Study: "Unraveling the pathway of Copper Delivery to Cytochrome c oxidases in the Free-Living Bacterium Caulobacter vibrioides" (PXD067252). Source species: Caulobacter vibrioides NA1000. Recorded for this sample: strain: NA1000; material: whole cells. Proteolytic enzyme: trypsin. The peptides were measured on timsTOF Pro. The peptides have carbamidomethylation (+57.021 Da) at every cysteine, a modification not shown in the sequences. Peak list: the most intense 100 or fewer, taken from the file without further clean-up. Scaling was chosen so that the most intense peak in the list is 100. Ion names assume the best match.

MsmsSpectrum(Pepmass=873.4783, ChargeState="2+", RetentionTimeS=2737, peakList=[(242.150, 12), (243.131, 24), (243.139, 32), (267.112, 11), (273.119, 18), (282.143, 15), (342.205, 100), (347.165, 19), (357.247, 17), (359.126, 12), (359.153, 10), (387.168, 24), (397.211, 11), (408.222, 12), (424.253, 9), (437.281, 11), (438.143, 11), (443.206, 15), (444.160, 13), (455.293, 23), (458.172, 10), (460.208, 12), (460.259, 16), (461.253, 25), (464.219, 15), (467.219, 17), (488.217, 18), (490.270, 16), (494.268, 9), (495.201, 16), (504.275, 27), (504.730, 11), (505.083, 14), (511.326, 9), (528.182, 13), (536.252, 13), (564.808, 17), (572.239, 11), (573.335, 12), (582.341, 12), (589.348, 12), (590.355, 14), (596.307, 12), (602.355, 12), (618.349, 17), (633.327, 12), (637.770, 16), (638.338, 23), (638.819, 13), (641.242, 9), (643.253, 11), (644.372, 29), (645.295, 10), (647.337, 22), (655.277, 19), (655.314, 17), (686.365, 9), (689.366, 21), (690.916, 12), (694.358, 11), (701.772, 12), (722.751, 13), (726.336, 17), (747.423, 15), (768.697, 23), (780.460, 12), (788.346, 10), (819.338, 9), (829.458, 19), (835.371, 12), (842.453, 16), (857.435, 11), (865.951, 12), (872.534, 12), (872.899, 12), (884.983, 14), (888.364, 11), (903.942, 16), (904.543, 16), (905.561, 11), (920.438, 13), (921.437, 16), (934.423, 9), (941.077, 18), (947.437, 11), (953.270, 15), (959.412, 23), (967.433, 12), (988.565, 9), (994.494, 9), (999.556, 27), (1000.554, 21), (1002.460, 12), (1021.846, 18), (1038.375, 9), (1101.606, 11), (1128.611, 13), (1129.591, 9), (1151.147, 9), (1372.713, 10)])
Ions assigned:
b2: 243.13
b3: 342.21
y3: 347.17
b4-H2O: 437.28
b4: 455.29
y4: 460.26
y11(2+): 564.81
y5: 573.34
a5: 590.36
b5: 618.35
y6: 644.37
y13-NH3(2+): 694.36
y8: 829.46
y10: 999.56
y10 13C: 1000.55
y11: 1128.61
Suggested sequence: ELVIYQ(deam)GLNAALLDGR, 0.95
Modifications: deamidation on Q6; Elemental formula: C78H128N20O25; Intensity explained: 24%; Neutral mass: 1744.942 Da